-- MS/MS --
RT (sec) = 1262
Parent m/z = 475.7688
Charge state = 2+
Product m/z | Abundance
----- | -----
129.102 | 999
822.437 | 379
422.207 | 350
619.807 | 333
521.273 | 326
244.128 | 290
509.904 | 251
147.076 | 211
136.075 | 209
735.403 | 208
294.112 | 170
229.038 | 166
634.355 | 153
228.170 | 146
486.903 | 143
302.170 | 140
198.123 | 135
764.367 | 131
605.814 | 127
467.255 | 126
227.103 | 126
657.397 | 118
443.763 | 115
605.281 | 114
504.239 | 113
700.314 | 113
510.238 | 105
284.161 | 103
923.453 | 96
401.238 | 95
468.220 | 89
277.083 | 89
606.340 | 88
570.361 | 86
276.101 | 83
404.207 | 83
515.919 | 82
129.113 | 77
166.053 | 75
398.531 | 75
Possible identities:
1. KSTIVKQM(+15.99) - very strong, 99%
PTMs: oxidation on M8 | Calculated monoisotopic mass: 949.5267 Da | Cleavages seen: 7 of 7 | Precursor neutral mass: 949.523 Da
Explained peaks: 166.053 -> y1 +M(+15.99) | 294.112 -> y2 +Q | 422.207 -> y3 +K | 521.273 -> y4 +V | 634.355 -> y5 +I | 735.403 -> y6 +T | 822.437 -> y7 +S | 276.101 -> y2-18 | 277.083 -> y2-17 | 504.239 -> y4-17 | 570.361 -> y5-64 | 198.123 -> b2-18 | 467.255 -> prec-17^2 | 284.161 -> int. STI-18 | 302.170 -> int. STI | 401.238 -> int. STIV

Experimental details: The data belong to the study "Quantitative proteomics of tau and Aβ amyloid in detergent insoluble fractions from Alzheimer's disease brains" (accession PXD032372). Origin (species): Homo sapiens. Conditions of this sample: material: frontal cortex; clinical group: Alzheimer's disease. The proteins had been digested by Lys-N. Tandem mass spectra were obtained on Orbitrap Eclipse by means of HCD fragmentation.